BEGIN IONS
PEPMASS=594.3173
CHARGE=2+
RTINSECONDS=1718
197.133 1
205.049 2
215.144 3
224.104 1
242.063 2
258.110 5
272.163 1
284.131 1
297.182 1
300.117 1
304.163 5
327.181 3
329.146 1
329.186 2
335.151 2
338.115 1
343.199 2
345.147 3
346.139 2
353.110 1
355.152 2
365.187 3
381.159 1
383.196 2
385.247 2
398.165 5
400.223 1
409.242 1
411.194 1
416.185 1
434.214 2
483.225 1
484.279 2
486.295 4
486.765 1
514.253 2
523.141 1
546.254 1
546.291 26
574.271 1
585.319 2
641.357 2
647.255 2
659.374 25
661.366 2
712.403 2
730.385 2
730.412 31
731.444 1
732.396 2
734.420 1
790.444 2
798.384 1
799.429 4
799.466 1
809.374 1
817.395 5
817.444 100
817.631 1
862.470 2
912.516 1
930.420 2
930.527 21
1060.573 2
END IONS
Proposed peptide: GAEISAILEER, firm, 99%
PTMs: none | Elemental formula: C50H86N14O19 | Calculated monoisotopic mass: 1186.6194 Da | Precursor mass error: +0.6 ppm | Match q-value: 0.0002 | Neutral mass: 1186.620 Da | Order taken from the database: G1-E3, L8-E9, E10-R11
Peak labels:
304.163,y2
546.291,y4
659.374,y5
730.412,y6
817.444,y7
930.527,y8
258.110,b3
641.357,y5-H2O
712.403,y6-H2O
799.429,y7-H2O
400.223,y7-H2O++
912.516,y8-H2O
585.319,prec-H2O++
272.163,int. ISA
385.247,int. ISAI

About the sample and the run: The peptides come from proteins digested with trypsin. Instrument: timsTOF Pro.